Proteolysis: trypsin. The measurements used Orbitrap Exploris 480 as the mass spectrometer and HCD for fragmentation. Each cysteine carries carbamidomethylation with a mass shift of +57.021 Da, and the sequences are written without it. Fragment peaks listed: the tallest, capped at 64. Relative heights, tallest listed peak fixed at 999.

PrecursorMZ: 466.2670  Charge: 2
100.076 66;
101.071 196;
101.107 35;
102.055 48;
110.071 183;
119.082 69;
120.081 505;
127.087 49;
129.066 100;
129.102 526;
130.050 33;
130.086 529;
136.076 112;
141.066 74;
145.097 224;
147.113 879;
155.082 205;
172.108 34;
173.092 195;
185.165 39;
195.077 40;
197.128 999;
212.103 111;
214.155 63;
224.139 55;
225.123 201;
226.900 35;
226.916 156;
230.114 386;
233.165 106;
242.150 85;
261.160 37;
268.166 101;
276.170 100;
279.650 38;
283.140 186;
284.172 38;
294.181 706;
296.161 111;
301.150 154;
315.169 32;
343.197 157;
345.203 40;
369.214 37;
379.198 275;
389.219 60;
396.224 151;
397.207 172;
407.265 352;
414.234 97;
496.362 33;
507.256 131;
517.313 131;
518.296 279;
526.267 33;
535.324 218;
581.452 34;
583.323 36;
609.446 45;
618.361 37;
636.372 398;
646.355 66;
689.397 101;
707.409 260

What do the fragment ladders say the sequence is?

Precursor m/z = 466.2670, charge = 2+, neutral mass = 930.519 Da.

y series | from C-terminus | start H2O + H+ (19.018):
y1 147.113: +128.095 = K
y2 294.181: +147.068 = F
y3 407.265: +113.084 = L/I
y4 535.324: +128.059 = Q
y5 636.372: +101.048 = T
y6 707.409: +71.037 = A
Step from the final y ion to the whole peptide (MH+): 224.12 = unidentified residues

We read the b series from the N-terminus, starting from a proton (1.007):
b? 225.123: +224.116 = unidentified residues
b? 296.161: +71.038 = A
b? 397.207: +101.046 = T

Together the steps give (224.116 Da)ATQLFK, with each open stretch written as its mass. Any L could be I.

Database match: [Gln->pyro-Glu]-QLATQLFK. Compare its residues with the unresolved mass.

Gap 224.116 -> [Gln->pyro-Glu]-QL (224.116)
Calculated mass 930.517 Da; observed 930.519 Da.

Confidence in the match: very strong, 99%
Annotation: {"y1 +K": 147.113, "y2 +F": 294.181, "y3 +L": 407.265, "y4 +Q": 535.324, "y4^2": 268.166, "y5 +T": 636.372, "y6 +A": 707.409, "b2 +[Gln->pyro-Glu]-QL": 225.123, "b3 +A": 296.161, "b4 +T": 397.207, "y1-H2O": 129.102, "y1-NH3": 130.086, "y2-H2O": 276.170, "y4-H2O": 517.313, "y4-NH3": 518.296, "y5-H2O": 618.361, "y6-H2O": 689.397, "y6-H2O^2": 345.203, "b4-H2O": 379.198, "b5-H2O": 507.256, "a2": 197.128, "a4": 369.214, "int. AT-CO": 145.097, "int. AT-H2O": 155.082, "int. AT": 173.092, "int. TQ-H2O": 212.103, "int. QL-CO": 214.155, "int. TQ": 230.114, "int. LF-CO": 233.165, "int. QL": 242.150, "int. LF": 261.160, "int. ATQ-H2O": 283.140, "int. ATQ": 301.150, "int. TQL": 343.197, "int. QLF": 389.219, "int. LATQ": 414.234, "imm Q": 101.071, "imm K": 101.107, "imm F": 120.081}